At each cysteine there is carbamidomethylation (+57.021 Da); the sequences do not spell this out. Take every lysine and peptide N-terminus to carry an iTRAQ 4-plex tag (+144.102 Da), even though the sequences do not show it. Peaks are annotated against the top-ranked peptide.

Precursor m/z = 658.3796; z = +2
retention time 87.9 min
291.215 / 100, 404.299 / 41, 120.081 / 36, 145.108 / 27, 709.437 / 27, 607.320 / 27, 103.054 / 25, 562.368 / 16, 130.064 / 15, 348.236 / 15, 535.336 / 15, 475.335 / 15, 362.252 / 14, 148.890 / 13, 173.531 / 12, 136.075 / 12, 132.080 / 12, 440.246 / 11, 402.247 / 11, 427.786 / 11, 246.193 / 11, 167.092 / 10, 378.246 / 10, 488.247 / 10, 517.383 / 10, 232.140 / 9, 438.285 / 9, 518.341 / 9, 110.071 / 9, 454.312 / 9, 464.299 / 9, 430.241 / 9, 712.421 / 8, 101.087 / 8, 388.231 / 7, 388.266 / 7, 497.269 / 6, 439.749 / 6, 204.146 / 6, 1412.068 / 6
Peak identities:
120.081: imm. F
145.108: whole tag
204.146: a_1+
232.140: b_1+
291.215: y_1+
404.299: y_2+
464.299: a_3+
475.335: y_3+
562.368: y_4+
607.320: b_4+
709.437: y_5+
Likeliest peptide: SIFDFSALK (confident, 99%)
Mods: only the fixed ones | Molecular formula: C57[13C]6H98N12[15N]2O16 | Matched intensity: 50% | Bonds covered: 6 of 8 | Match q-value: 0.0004 | Species: Homo sapiens | Observed mass: 1314.745 Da

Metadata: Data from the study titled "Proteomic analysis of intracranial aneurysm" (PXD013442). Species of origin: Homo sapiens. Experimental condition: material: brain vessel tissue; groups in itraq mix: control and three intracranial aneurysm subgroups (pooled). Proteolysis: trypsin. Instrument: LTQ Orbitrap (fragmentation by HCD).